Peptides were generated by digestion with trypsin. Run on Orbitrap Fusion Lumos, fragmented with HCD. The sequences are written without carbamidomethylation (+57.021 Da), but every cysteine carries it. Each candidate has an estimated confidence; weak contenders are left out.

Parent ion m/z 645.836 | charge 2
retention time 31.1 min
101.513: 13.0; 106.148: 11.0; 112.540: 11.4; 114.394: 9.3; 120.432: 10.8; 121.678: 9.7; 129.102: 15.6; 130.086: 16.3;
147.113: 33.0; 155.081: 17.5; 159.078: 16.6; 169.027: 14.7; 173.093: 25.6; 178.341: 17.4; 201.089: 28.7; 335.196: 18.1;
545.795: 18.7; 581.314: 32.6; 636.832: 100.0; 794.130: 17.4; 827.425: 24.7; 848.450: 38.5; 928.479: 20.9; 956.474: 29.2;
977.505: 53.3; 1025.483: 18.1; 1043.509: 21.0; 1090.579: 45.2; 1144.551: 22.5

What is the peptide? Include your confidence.
  EALELRDESTK [99%]

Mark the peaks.
129.102 y1-H2O
130.086 y1-NH3
147.113 y1
173.093 a2
201.089 b2
335.196 y3
545.795 y9^2
581.314 y10^2
636.832 precursor-H2O^2
827.425 b7
848.450 y7
928.479 a8
956.474 b8
977.505 y8
1025.483 b9-H2O
1043.509 b9
1090.579 y9
1144.551 b10

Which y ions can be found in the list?
y1, y3, y7, y8, y9 and y10.

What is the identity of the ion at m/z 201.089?
m/z 201.089 is b2: the first 2 residues (EA), charge 1+.